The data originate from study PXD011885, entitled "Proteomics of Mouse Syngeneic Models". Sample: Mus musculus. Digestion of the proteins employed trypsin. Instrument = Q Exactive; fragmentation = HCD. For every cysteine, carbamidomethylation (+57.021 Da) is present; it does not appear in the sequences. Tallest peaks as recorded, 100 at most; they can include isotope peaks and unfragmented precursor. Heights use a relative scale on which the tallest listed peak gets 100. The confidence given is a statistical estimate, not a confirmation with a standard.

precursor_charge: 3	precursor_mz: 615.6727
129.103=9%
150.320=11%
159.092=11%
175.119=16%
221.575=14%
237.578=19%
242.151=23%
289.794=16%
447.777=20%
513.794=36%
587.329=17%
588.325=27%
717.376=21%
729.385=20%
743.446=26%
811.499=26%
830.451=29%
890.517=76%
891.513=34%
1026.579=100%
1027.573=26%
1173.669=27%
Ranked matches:
1. DSVGSLLFPVIEGKPMR (very likely)
PTMs: none
Monoisotopic mass: 1843.9866 Da
Precursor mass error: +5.2 ppm
From protein: Phosphatidylinositol glycan anchor biosynthesis, class G (Pigg, D3Z3Y1)
Residues: 329-345
Residues whose order the peaks leave open: D1-L7, P9-V10, G13-M16
Peak identities:
175.12 y1
588.33 y5
717.38 y6
830.45 y7
1026.58 y9
513.79 y9++
587.33 y10++